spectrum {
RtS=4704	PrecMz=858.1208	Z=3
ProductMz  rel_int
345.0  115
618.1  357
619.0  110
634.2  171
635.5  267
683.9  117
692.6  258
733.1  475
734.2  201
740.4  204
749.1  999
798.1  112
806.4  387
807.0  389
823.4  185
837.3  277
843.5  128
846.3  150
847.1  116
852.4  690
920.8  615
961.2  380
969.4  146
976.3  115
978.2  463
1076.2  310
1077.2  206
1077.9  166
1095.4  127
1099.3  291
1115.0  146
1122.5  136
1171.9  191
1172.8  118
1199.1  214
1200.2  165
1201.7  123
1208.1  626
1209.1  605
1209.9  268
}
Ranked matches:
1. [TMT6plex]-DASDDLDDLNFFNQK[TMT6plex]K[TMT6plex] (99%)
PTMs: a TMT 6/10/11-plex tag on the N-terminus, a TMT 6/10/11-plex tag on K15 and a TMT 6/10/11-plex tag on K16
Share of listed intensity explained: 52%
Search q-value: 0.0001
Protein: Eukaryotic translation initiation factor 2 subunit 2 (Eif2s2, Q99L45)
Residues: 65-80
Protein's organism: Mus musculus
Precursor neutral mass: 2571.341 Da
What each peak is: {"b1": 345.0, "b4": 618.1, "b4 isotope": 619.0, "y6(2+)": 635.5, "b5": 733.1, "b5 isotope": 734.2, "y8(2+)": 749.1, "y9(2+)": 806.4, "y3-18": 843.5, "b6": 846.3, "y11(2+) or b14(2+)": 920.8, "b7": 961.2, "y12(2+)": 978.2, "b8": 1076.2, "b8 isotope": 1077.2, "b15(2+)": 1099.3, "y15(2+)": 1115.0, "y5": 1122.5}

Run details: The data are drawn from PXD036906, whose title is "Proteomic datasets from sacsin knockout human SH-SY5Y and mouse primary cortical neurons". The sample was taken from Mus musculus. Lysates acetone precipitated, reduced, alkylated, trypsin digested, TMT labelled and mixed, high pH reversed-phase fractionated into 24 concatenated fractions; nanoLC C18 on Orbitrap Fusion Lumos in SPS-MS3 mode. The proteins had been digested by trypsin. The technique used to fragment the peptides was CID. Fragment masses are of low resolution, good to about 0.5 m/z.